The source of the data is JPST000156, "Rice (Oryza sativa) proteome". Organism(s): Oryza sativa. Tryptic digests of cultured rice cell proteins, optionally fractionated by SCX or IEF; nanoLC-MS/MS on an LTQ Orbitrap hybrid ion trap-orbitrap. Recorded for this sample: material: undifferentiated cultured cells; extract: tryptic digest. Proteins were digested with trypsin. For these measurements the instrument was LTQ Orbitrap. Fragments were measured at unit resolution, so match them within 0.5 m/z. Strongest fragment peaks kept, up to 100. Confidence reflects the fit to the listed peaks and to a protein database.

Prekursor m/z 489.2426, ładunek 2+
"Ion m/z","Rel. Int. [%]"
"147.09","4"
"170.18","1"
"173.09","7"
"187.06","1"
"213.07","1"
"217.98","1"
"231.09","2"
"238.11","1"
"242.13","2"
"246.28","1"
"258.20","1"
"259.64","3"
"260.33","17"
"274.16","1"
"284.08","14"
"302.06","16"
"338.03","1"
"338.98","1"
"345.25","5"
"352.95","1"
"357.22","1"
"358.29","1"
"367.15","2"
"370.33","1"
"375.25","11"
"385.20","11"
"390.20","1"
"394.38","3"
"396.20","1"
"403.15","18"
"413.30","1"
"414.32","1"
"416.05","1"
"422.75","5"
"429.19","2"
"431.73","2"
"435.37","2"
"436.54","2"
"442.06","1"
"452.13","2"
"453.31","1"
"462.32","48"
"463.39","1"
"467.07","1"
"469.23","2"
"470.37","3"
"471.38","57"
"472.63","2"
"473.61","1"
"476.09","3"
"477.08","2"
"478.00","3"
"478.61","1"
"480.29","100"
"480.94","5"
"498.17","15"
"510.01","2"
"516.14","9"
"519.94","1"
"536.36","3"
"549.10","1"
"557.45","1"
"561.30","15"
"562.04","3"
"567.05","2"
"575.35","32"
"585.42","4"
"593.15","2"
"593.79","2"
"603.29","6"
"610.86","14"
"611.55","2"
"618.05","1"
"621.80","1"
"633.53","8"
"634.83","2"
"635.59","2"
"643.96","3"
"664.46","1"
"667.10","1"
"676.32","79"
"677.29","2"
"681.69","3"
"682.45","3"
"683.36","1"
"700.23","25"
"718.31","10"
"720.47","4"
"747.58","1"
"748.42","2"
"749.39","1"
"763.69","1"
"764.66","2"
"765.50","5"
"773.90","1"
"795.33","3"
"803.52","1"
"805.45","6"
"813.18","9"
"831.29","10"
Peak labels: y1 = 147.09, y2 = 260.33, y3 = 375.25, y4 = 462.32, y5 = 575.35, y6 = 676.32, y7 = 805.45, b2 = 173.09, b3 = 302.06, b4 = 403.15, b5 = 516.14, b6 = 603.29, b7 = 718.31, b8 = 831.29, y2-H2O = 242.13, b3-H2O = 284.08, b4-H2O = 385.20, b5-H2O = 498.17, b7-H2O = 700.23, parent-H2O^2+ = 480.29, y4 M+1 = 463.39, y6 M+1 = 677.29
Best hit: DGETLSDIK [99%]
Modified residues: none | Elemental formula: C40H68N10O18 | Calculated mass: 976.4713 Da | Precursor mass error: -0.7 ppm | Share of listed intensity explained: 64% | Backbone bonds with an ion: 7 of 8